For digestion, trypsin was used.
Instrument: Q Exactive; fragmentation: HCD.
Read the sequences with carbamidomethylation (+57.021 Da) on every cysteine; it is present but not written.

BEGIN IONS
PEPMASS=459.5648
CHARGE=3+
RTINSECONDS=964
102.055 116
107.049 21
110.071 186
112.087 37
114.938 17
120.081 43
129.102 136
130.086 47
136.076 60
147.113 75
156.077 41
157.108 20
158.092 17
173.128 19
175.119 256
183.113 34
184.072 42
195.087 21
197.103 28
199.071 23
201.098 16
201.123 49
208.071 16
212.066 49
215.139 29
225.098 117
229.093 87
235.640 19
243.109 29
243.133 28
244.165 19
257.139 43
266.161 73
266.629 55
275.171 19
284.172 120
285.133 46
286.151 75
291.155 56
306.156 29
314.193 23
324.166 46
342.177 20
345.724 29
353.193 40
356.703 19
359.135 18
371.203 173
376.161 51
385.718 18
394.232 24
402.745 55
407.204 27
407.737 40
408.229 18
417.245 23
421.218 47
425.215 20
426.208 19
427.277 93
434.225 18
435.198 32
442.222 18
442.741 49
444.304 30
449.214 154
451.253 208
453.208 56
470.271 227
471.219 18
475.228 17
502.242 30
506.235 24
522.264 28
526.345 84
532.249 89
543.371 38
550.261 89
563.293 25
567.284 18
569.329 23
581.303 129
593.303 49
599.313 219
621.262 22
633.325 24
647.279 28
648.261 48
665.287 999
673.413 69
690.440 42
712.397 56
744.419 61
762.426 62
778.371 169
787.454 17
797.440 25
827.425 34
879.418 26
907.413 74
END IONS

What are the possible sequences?
REYTDLEVSHK (confident, 99%)

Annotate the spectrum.
102.055 is imm. E; 110.071 is imm. H; 112.087 is imm. R-NH3; 129.102 is y1-H2O; 130.086 is y1-NH3; 136.076 is imm. Y; 147.113 is y1; 197.103 is SH-CO internal; 215.139 is LE-CO internal; 225.098 is SH internal; 235.640 is y4++; 243.133 is LE internal; 266.161 is y2-H2O; 266.629 is b4-H2O++; 284.172 is y2; 286.151 is b2; 291.155 is y5-H2O++; 306.156 is VSH-H2O internal; 324.166 is VSH internal; 353.193 is y3-H2O; 356.703 is y6++; 371.203 is y3; 421.218 is a3; 449.214 is b3; 453.208 is EVSH internal; 470.271 is y4; 522.264 is a4; 532.249 is b4-H2O; 550.261 is b4; 581.303 is y5-H2O; 599.313 is y5; 647.279 is b5-H2O; 648.261 is b5-NH3; 665.287 is b5; 712.397 is y6; 778.371 is b6; 827.425 is y7; 879.418 is a7; 907.413 is b7

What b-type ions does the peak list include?
b2, b3, b4, b5, b6 and b7.

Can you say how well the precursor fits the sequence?
Theory gives m/z 459.5650; the error is then -0.5 ppm.

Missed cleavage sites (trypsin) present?
The chain stayed uncut after R1, which makes 1.

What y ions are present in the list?
y1, y2, y3, y4, y5, y6 and y7.